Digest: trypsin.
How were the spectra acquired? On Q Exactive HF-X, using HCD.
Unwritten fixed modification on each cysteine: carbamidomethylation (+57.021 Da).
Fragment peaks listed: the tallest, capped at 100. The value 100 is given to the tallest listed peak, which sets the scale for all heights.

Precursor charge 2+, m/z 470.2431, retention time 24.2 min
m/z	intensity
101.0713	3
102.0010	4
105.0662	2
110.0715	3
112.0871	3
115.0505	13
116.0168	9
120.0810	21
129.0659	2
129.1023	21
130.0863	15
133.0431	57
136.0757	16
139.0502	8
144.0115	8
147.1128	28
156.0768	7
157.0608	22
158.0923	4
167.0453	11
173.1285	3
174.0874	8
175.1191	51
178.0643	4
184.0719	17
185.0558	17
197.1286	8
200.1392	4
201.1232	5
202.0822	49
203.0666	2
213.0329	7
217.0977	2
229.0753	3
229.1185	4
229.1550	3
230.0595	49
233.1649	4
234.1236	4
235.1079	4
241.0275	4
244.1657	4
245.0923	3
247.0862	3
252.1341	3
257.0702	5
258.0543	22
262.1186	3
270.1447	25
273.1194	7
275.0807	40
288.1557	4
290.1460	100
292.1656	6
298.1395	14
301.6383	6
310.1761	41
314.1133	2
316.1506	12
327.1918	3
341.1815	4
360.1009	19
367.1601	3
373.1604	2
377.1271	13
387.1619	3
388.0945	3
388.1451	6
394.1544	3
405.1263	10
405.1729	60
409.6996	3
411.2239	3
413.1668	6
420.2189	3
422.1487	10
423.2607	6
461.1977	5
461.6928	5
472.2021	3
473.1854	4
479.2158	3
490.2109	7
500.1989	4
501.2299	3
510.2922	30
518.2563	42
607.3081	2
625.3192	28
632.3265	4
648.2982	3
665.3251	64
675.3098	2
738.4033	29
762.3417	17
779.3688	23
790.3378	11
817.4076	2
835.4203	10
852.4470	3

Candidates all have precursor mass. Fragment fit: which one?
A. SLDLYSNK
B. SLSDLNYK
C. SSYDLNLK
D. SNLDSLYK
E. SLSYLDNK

D, peptide SNLDSLYK.

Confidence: 99%
Labelled peaks: 202.08 -> b2; 310.18 -> y2; 510.29 -> y4; 738.40 -> y6; 147.11 -> y1; 625.32 -> y5; 129.10 -> y1-H2O; 185.06 -> b2-NH3; 184.07 -> b2-H2O; 136.08 -> immonium Y; 130.09 -> y1-NH3; 298.14 -> b3-NH3; 316.15 -> internal LDS; 835.42 -> y7-NH3; 174.09 -> a2; 423.26 -> y3; 413.17 -> b4-NH3; 292.17 -> y2-H2O; 500.20 -> b5-NH3; 852.45 -> y7; 479.22 -> internal DSLY; 607.31 -> y5-H2O